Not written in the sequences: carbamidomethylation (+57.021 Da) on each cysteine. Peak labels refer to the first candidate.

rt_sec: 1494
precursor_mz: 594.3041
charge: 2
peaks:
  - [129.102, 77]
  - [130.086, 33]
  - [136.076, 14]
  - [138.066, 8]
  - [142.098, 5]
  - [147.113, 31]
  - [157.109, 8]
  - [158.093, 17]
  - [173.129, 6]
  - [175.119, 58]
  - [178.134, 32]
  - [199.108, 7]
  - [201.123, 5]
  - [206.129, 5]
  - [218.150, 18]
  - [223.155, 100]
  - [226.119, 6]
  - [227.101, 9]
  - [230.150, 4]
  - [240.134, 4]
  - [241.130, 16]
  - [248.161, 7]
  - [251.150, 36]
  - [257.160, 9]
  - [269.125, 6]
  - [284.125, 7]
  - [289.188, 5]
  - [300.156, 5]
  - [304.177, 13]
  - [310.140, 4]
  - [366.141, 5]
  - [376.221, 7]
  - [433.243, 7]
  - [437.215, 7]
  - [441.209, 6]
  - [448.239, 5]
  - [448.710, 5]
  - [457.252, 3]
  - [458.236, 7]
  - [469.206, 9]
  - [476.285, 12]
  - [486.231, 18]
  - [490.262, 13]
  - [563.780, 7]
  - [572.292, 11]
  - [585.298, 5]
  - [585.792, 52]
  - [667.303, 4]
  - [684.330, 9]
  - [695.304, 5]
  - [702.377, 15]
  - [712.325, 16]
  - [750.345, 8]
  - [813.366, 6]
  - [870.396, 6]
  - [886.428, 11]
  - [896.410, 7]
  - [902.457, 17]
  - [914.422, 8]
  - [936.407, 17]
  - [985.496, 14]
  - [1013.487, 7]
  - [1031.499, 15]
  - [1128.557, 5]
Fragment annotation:
| m/z | ion |
|---|---|
| 175.119 | y1 +R |
| 476.285 | y4 +TTV |
| 702.377 | y6 +PE |
| 902.457 | y8 +GE(me) |
| 1031.499 | y9 +E |
| 486.231 | b4 |
| 712.325 | b6 +PE |
| 813.366 | b7 +T |
| 914.422 | b8 +T |
| 1013.487 | b9 +V |
| 157.109 | y1-H2O |
| 158.093 | y1-NH3 |
| 257.160 | y2-NH3 |
| 269.125 | b2-NH3 |
| 469.206 | b4-NH3 |
| 695.304 | b6-NH3 |
| 896.410 | b8-H2O |
| 448.710 | b8-H2O 2+ |
| 458.236 | a4 |
| 684.330 | a6 |
| 886.428 | a8 |
| 985.496 | a9 |
| 585.298 | precursor-H2O 2+ |
| 585.792 | precursor-NH3 2+ |
Shortlist:
1. REGE(me)PETTVR 85%
2. none of these 15%
Molecular formula: C48H82N16O19
Calculated monoisotopic mass: 1186.5942 Da
Share of listed intensity explained: 37%
Bonds covered: 7 of 9

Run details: Protein cleavage by trypsin. Spectra from Q Exactive.